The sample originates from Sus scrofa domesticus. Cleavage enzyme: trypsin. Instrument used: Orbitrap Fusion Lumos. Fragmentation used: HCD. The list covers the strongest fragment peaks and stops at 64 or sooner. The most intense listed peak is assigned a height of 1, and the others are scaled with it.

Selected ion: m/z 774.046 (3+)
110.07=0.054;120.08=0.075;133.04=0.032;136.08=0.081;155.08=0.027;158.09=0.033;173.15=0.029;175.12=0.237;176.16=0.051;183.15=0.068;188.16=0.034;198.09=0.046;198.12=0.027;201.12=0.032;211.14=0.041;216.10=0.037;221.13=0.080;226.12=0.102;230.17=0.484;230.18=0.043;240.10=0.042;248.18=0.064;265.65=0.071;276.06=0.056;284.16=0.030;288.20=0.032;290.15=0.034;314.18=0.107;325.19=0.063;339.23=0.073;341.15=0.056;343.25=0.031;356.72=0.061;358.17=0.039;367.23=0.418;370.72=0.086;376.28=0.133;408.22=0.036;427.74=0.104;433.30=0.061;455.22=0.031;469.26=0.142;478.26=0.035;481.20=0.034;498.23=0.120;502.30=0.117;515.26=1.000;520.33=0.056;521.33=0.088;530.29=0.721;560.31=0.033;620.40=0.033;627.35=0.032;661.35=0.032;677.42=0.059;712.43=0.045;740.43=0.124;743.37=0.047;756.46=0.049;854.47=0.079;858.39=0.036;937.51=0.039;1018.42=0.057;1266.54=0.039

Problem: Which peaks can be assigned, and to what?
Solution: y1 = 175.12; y2 = 290.15; y4 = 515.26; y6 = 743.37; y7 = 858.39; y8 = 1018.42; y10 = 1266.54; b1 = 367.23; b2 = 530.29; b2^2+ = 265.65; b3 = 627.35; b3^2+ = 314.18; b4 = 740.43; b4^2+ = 370.72; b5 = 854.47; b5^2+ = 427.74; b6^2+ = 478.26; y1-NH3 = 158.09; y4-NH3 = 498.23; b6-H2O = 937.51; b6-H2O^2+ = 469.26; a1 = 339.23; a2 = 502.30; a4 = 712.43; internal-PL-CO = 183.15; internal-NT-H2O = 198.09; internal-PQ-CO = 198.12; internal-TV = 201.12; internal-PL = 211.14; internal-NT = 216.10; internal-PQ = 226.12; internal-C[+57.0215]D = 276.06; internal-PLN = 325.19; internal-DPQ = 341.15; H immonium = 110.07; F immonium = 120.08; C(cam) immonium = 133.04; Y immonium = 136.08; cleaved tag = 230.17

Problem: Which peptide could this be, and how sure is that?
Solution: [+229.1629]-HYPLNTVTFC[+57.0215]DLDPQDR, 99%

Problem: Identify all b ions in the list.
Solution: b1, b2, b3, b4, b5 and b6.

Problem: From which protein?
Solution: Tensin 1 (A0A8D1EGZ7), residues 1919 to 1935; the same sequence is also encoded elsewhere (other genes: 68).